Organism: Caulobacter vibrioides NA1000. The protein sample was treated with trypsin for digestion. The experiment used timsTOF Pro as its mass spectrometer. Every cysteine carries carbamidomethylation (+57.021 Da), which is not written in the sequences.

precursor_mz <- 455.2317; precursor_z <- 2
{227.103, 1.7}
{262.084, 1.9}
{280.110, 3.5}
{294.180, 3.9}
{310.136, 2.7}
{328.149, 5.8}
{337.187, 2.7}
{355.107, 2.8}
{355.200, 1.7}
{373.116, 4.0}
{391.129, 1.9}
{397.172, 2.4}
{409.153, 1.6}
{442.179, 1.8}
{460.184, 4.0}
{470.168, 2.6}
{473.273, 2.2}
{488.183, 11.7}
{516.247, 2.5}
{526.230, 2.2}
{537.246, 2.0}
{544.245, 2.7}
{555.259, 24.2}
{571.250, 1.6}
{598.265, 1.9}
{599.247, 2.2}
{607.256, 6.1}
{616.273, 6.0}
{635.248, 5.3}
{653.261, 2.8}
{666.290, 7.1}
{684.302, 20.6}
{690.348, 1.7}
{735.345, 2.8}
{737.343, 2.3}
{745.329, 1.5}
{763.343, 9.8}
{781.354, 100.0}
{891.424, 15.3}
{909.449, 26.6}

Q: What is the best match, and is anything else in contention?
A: KPETCFK
How sure: very high, 99%
Other contenders: nothing close

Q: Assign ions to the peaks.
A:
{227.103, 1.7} [PE internal]
{262.084, 1.9} [TC internal]
{280.110, 3.5} [unassigned]
{294.180, 3.9} [y2]
{310.136, 2.7} [unassigned]
{328.149, 5.8} [PET internal]
{337.187, 2.7} [b3-H2O]
{355.107, 2.8} [unassigned]
{355.200, 1.7} [b3]
{373.116, 4.0} [ETC-H2O internal]
{391.129, 1.9} [ETC internal]
{397.172, 2.4} [unassigned]
{409.153, 1.6} [TCF internal]
{442.179, 1.8} [unassigned]
{460.184, 4.0} [unassigned]
{470.168, 2.6} [unassigned]
{473.273, 2.2} [unassigned]
{488.183, 11.7} [PETC internal]
{516.247, 2.5} [unassigned]
{526.230, 2.2} [unassigned]
{537.246, 2.0} [y4-H2O]
{544.245, 2.7} [unassigned]
{555.259, 24.2} [y4]
{571.250, 1.6} [unassigned]
{598.265, 1.9} [b5-H2O]
{599.247, 2.2} [b5-NH3]
{607.256, 6.1} [unassigned]
{616.273, 6.0} [b5]
{635.248, 5.3} [PETCF internal]
{653.261, 2.8} [unassigned]
{666.290, 7.1} [y5-H2O]
{684.302, 20.6} [y5]
{690.348, 1.7} [unassigned]
{735.345, 2.8} [a6]
{737.343, 2.3} [unassigned]
{745.329, 1.5} [b6-H2O]
{763.343, 9.8} [b6]
{781.354, 100.0} [y6]
{891.424, 15.3} [unassigned]
{909.449, 26.6} [prec]

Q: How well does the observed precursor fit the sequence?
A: Error +6.9 ppm vs. calculated m/z 455.2286.

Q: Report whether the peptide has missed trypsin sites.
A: No.

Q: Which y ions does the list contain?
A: y2, y4, y5 and y6.